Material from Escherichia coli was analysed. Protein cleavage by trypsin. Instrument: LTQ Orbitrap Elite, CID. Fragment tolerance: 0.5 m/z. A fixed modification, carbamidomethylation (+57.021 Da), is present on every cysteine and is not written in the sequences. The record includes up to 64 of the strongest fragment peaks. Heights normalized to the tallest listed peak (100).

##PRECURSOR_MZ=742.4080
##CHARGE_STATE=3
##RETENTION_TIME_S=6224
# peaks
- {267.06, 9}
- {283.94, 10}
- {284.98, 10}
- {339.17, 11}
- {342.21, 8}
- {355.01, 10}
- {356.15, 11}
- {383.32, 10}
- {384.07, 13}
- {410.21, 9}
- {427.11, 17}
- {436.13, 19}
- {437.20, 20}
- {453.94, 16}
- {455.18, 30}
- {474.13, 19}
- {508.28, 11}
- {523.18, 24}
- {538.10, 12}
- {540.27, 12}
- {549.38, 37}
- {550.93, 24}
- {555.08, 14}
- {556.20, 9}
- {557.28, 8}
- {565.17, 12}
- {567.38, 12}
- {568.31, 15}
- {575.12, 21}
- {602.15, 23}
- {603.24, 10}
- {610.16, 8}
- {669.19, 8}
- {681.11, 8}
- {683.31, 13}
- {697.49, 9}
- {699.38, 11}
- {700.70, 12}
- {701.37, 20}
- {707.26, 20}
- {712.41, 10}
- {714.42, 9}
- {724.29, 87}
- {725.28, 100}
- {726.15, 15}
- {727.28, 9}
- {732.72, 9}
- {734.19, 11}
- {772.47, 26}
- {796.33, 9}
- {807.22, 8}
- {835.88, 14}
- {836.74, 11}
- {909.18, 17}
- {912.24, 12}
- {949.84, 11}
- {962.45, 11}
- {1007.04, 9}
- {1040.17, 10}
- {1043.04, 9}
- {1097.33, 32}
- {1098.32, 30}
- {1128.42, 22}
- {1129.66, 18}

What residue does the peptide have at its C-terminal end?
K = lysine.

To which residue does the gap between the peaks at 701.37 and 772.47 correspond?
The match is alanine (A): gap 71.10, residue mass 71.04.

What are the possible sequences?
AANANLGFQKLPDLAVQAQQK [99%]

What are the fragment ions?
y6-18^2 = 342.21, y4 = 474.13, b10^2 = 508.28, b6-17 = 538.10, y10^2 = 549.38, b6 = 555.08, y5 = 602.15, y5 iso1 = 603.24, y6-18 = 683.31, y6 = 701.37, y13-17^2 or y13-18^2 = 725.28, y7 = 772.47, y14^2 = 807.22, y15^2 = 835.88, b18^2 = 912.24, b20^2 = 1040.17, y10 = 1097.33, b11 = 1128.42